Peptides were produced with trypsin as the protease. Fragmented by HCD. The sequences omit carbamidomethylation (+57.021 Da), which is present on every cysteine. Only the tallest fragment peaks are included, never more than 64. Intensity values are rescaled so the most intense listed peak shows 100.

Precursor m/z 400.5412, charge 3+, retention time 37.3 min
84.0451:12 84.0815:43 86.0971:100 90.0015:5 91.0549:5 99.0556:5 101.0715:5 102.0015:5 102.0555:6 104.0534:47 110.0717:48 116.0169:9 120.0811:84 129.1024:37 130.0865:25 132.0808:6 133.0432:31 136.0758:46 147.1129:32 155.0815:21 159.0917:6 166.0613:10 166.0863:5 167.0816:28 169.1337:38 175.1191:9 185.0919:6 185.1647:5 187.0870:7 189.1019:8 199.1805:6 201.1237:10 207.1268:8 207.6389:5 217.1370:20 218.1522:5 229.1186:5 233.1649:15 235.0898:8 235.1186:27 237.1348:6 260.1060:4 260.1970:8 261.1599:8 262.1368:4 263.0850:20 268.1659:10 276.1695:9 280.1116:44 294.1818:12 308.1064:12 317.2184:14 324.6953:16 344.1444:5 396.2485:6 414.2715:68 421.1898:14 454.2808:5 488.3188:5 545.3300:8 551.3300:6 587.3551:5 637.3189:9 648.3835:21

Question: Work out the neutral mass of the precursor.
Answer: 1198.602 Da [(m/z − 1.00728) × 3].

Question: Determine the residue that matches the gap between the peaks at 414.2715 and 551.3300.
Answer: They sit 137.0585 apart, and that matches histidine (H) (residue mass 137.0589).

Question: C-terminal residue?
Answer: K, lysine.

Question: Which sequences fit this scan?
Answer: CFLMPHPGLK
Confidence in the match: confident, 99%

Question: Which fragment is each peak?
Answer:
imm K-NH3 84.0815
imm L/I 86.0971
imm M 104.0534
imm H 110.0717
imm F 120.0811
y1-H2O+ 129.1024
y1-NH3+ 130.0865
a1+ 133.0432
y1+ 147.1129
int. PG 155.0815
y4++ 207.6389
int. FL-CO 233.1649
int. PH 235.1186
y2+ 260.1970
int. FL 261.1599
int. PGL 268.1659
y5++ 276.1695
a2+ 280.1116
b2+ 308.1064
y3+ 317.2184
y6++ 324.6953
y4+ 414.2715
b3+ 421.1898
y5+ 551.3300
y6+ 648.3835

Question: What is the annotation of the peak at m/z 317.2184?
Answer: m/z: 317.2184 | Ion: y3+ | Description: the last 3 residues (GLK), charge 1+

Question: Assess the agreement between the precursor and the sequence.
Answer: Since the calculated m/z is 400.5403, the error works out to +2.2 ppm.